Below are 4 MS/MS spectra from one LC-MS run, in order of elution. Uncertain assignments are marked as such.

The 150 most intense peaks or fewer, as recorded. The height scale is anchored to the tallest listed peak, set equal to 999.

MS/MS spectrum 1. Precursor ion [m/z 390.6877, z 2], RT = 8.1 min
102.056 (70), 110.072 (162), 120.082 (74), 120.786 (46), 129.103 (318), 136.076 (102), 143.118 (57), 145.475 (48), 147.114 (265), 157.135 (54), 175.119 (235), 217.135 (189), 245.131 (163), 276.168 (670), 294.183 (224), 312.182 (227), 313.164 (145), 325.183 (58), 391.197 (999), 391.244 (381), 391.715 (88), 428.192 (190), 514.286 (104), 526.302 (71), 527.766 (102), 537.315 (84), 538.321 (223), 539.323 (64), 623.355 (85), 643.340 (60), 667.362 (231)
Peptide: none found

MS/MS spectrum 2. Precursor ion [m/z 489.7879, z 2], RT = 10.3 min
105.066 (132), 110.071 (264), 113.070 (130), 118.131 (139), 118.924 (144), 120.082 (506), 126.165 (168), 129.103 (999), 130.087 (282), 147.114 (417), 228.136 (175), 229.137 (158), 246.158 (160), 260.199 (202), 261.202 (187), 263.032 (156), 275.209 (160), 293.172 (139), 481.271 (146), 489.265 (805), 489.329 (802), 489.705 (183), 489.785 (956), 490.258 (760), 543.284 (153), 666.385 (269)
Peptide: unassigned

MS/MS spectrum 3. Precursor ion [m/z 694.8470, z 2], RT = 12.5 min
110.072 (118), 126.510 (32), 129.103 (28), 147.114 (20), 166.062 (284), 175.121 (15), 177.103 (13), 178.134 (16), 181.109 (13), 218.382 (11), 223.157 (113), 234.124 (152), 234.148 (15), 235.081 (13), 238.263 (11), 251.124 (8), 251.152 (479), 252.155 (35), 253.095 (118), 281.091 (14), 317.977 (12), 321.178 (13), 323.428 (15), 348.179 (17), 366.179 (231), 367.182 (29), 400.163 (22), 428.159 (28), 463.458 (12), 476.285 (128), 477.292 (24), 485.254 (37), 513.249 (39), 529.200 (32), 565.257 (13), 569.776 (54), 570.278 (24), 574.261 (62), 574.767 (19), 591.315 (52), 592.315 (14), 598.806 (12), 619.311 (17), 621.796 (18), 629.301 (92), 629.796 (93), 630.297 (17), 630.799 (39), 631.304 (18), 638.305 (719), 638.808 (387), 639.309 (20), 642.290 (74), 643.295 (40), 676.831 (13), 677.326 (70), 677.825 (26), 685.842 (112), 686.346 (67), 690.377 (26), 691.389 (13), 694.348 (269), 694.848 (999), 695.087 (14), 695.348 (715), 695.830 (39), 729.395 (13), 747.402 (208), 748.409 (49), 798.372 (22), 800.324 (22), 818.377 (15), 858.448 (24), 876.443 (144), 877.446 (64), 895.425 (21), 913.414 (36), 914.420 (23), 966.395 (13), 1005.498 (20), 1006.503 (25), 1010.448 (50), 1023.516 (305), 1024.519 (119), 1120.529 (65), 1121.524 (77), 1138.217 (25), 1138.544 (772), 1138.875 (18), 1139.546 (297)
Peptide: no confident match

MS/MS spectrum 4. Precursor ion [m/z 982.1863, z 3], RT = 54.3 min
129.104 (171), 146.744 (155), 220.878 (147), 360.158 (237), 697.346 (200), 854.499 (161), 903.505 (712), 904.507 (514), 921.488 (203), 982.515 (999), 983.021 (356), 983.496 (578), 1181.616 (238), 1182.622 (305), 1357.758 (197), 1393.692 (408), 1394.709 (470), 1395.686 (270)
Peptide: IVEAQQALEQAIGLSPDFMPAYINLGR
Match confidence: 60%
Other possibilities: something unlisted 40%
Marked peaks: 360.158 -> internal PDF, 697.346 -> y(12)(2+), 903.505 -> y(8), 904.507 -> y(8) M+1, 1181.616 -> b(11), 1182.622 -> b(11) M+1, 1393.692 -> y(12)

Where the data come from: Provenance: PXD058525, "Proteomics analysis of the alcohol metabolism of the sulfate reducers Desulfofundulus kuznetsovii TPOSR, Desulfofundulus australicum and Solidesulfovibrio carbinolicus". Label-free proteomics of sulfate-reducing bacteria grown on different alcohols as electron donors, with lactate as a non-alcohol control, to identify the alcohol dehydrogenases and aldehyde oxidoreductases used. Desulfofundulus kuznetsovii TPOSR was grown on methanol, ethanol, propanediols, butanol, pentanol and heptanol, with and without cobalt and vitamin B12. Desulfofundulus australicum and Solidesulfovibrio carbinolicus were grown on methanol, ethanol and lactate, in biological triplicates. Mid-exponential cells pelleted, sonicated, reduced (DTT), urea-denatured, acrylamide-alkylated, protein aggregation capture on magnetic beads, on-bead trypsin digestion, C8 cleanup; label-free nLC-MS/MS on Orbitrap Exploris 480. Recorded for this sample: material: cells; genotype: wild type; treatment: electron donor: methanol; dose: 20 mM; medium: sulfate basal medium with cobalt and vitamin B12; time: mid-exponential phase. enzyme=trypsin. Spectra were recorded on Orbitrap Exploris 480 using HCD fragmentation.